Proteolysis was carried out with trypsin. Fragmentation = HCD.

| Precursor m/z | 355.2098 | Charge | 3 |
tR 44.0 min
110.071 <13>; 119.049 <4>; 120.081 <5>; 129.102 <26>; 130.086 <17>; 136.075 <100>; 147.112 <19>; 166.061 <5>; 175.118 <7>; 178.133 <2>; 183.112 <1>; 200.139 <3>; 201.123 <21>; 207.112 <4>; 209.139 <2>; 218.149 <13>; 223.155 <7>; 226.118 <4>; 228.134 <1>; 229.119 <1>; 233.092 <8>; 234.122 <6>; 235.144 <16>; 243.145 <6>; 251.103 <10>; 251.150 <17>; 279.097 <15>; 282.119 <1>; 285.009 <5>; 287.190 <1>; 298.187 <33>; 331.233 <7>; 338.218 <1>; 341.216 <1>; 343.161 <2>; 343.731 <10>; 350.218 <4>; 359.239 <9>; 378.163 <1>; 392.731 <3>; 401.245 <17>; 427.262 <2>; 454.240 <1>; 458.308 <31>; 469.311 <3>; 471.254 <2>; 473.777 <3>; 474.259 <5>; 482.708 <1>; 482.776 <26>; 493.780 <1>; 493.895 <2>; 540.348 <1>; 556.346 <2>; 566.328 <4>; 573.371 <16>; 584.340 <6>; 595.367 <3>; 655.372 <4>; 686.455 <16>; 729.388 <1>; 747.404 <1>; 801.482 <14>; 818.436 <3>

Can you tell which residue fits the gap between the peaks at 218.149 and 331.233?
Difference 113.084, in line with leucine or isoleucine (L/I) (residue mass 113.084).

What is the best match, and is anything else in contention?
#1 VYDLNKIAK: confident, 99%

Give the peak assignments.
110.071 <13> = n/a; 119.049 <4> = n/a; 120.081 <5> = n/a; 129.102 <26> = y1-H2O; 130.086 <17> = y1-NH3; 136.075 <100> = Imm-Y; 147.112 <19> = y1; 166.061 <5> = n/a; 175.118 <7> = n/a; 178.133 <2> = n/a; 183.112 <1> = n/a; 200.139 <3> = y2-H2O; 201.123 <21> = y2-NH3; 207.112 <4> = n/a; 209.139 <2> = n/a; 218.149 <13> = y2; 223.155 <7> = n/a; 226.118 <4> = n/a; 228.134 <1> = internal LN; 229.119 <1> = internal DL; 233.092 <8> = n/a; 234.122 <6> = n/a; 235.144 <16> = a2; 243.145 <6> = internal NK; 251.103 <10> = internal YD-CO; 251.150 <17> = n/a; 279.097 <15> = internal YD; 282.119 <1> = n/a; 285.009 <5> = n/a; 287.190 <1> = y5(2+); 298.187 <33> = n/a; 331.233 <7> = y3; 338.218 <1> = n/a; 341.216 <1> = n/a; 343.161 <2> = internal DLN; 343.731 <10> = y6(2+); 350.218 <4> = n/a; 359.239 <9> = n/a; 378.163 <1> = b3; 392.731 <3> = y7-NH3(2+); 401.245 <17> = y7(2+); 427.262 <2> = n/a; 454.240 <1> = n/a; 458.308 <31> = n/a; 469.311 <3> = internal LNKI; 471.254 <2> = internal DLNK; 473.777 <3> = n/a; 474.259 <5> = y8-NH3(2+); 482.708 <1> = n/a; 482.776 <26> = y8(2+); 493.780 <1> = n/a; 493.895 <2> = n/a; 540.348 <1> = n/a; 556.346 <2> = y5-NH3; 566.328 <4> = n/a; 573.371 <16> = y5; 584.340 <6> = n/a; 595.367 <3> = n/a; 655.372 <4> = n/a; 686.455 <16> = y6; 729.388 <1> = n/a; 747.404 <1> = n/a; 801.482 <14> = y7; 818.436 <3> = n/a

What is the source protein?
Ester hydrolase C11orf54 (C11orf54, Q9H0W9), residues 77 to 85.

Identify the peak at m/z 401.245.
m/z 401.245 is labelled y7(2+), which refers to the last 7 residues (DLNKIAK), charge 2+.